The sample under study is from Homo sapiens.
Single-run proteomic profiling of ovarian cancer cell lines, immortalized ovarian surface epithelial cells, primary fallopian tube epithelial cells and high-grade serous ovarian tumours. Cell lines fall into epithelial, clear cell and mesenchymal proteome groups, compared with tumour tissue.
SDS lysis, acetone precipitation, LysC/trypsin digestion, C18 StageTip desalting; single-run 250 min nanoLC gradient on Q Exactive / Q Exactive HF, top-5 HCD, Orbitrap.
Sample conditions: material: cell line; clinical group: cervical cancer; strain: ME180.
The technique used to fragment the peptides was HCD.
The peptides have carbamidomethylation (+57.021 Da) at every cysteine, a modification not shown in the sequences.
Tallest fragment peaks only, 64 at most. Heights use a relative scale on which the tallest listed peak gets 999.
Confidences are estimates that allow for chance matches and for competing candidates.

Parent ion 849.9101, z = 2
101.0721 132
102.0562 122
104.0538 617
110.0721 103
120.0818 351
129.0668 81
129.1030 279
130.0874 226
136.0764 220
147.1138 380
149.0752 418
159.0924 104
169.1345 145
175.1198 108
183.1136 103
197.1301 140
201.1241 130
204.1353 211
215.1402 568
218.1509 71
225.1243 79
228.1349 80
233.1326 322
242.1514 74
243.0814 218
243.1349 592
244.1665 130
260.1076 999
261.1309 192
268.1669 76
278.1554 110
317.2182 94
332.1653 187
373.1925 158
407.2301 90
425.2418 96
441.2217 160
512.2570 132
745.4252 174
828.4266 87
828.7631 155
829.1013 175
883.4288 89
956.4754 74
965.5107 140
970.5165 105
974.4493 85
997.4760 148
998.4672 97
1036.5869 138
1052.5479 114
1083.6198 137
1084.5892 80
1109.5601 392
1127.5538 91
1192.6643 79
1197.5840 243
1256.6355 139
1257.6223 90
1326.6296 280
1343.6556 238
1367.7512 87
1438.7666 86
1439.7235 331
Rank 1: MQIESLNEELAYMK
How sure: near certain, 99%
Close rivals: nothing close
Modified residues: none | Mass error: +3.1 ppm
Fragment matches:
m/z 101.07: imm. Q
m/z 102.06: imm. E
m/z 104.05: imm. M
m/z 129.10: y1-18
m/z 130.09: y1-17
m/z 136.08: imm. Y
m/z 147.11: y1
m/z 243.08: b2-17
m/z 260.11: b2
m/z 261.13: y2-17
m/z 278.16: y2
m/z 373.19: b3
m/z 441.22: y3
m/z 512.26: y4
m/z 883.43: y7
m/z 997.48: y8
m/z 1197.58: y10
m/z 1326.63: y11
m/z 1439.72: y12